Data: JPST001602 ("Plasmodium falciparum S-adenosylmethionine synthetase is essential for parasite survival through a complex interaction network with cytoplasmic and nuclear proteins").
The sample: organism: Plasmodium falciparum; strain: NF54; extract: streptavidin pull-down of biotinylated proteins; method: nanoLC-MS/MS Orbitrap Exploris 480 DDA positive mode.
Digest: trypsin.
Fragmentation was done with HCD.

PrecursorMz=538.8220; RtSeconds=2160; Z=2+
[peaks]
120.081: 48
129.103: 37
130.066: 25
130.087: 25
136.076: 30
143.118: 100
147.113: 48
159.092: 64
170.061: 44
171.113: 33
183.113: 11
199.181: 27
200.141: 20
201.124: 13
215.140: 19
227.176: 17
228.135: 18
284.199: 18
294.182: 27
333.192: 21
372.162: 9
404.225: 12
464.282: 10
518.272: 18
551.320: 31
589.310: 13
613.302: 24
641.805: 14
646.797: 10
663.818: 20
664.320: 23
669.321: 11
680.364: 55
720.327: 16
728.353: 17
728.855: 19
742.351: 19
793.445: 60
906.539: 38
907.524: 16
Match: GILLESGIFK (prob. 99%)
Modifications: none; Molecular formula: C51H85N11O14; Bond coverage: 7 of 9; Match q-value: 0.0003; Order taken from the database: G1-I2, G7-I8
Interpreted peaks:
120.081 F immonium
129.103 y1-H2O
130.087 y1-NH3
143.118 a2
147.113 y1
171.113 b2
199.181 internal IL-CO
227.176 internal IL
284.199 b3
294.182 y2
464.282 y4
551.320 y5
680.364 y6
793.445 y7
906.539 y8